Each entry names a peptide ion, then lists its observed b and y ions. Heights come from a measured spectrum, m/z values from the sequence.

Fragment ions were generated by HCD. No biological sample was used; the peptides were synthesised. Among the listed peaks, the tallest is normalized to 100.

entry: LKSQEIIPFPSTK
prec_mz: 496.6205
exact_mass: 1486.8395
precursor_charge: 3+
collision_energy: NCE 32
mz: [432.245,676.366,699.404,586.320,338.687,579.314,248.160,335.193,812.488,242.186,293.663,580.322,789.451,350.205,147.113,457.277,216.626]
I: [100,90,45,30,26,14,8,6,5,4,4,4,4,3,2,2,1]
label: ["y_4","y_6","b_6","b_5","y_6(2+)","y_5","y_2","y_3","b_7","b_2","b_5(2+)","y_10(2+)","y_7","b_6(2+)","y_1","b_4","y_4(2+)"]

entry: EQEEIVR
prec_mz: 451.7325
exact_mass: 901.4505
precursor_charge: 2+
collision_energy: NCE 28
mz: [645.357,274.187,516.314,387.271,175.119,258.108,387.151,773.415]
I: [100,90,53,52,27,10,2,2]
label: ["y_5","y_2","y_4","y_3","y_1","b_2","b_3","y_6"]

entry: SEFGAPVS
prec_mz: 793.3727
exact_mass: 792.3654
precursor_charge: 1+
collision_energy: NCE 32
mz: [302.171,217.082,421.172,492.209,205.118,373.208,364.150,577.298,589.262]
I: [100,12,10,9,6,5,4,2,2]
label: ["y_3","b_2","b_4","b_5","y_2","y_4","b_3","y_6","b_6"]

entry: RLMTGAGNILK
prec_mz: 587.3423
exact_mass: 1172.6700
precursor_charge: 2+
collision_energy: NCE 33
mz: [801.404,914.488,147.113,260.197,1027.572,687.361,630.339,559.302,401.205,457.747,344.184,502.281]
I: [100,53,45,29,24,21,14,7,6,5,3,3]
label: ["b_8","b_9","y_1","y_2","b_10","b_7","b_6","b_5","b_8(2+)","b_9(2+)","b_7(2+)","b_4"]

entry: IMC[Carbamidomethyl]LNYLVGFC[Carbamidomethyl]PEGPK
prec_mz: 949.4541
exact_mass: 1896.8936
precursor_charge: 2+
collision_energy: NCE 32
mz: [891.403,990.471,527.282,1103.555,405.162,687.313,1380.662,1266.619,301.187,834.381,245.132,1493.746,244.166,795.353,1653.776,632.289,430.230,908.437,147.113,518.247]
I: [100,61,56,50,34,29,26,25,21,13,9,9,8,7,6,4,2,2,1,1]
label: ["y_8","y_9","y_5","y_10","b_3","y_6","y_12","y_11","y_3","y_7","b_2","y_13","y_2","b_6","y_14","b_5","y_4","b_7","y_1","b_4"]

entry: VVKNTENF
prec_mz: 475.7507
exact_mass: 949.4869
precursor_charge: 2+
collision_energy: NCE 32
mz: [752.357,166.086,199.144,851.426,280.129,671.372,441.282,785.415]
I: [100,86,42,30,27,23,13,12]
label: ["y_6","y_1","b_2","y_7","y_2","b_6","b_4","b_7"]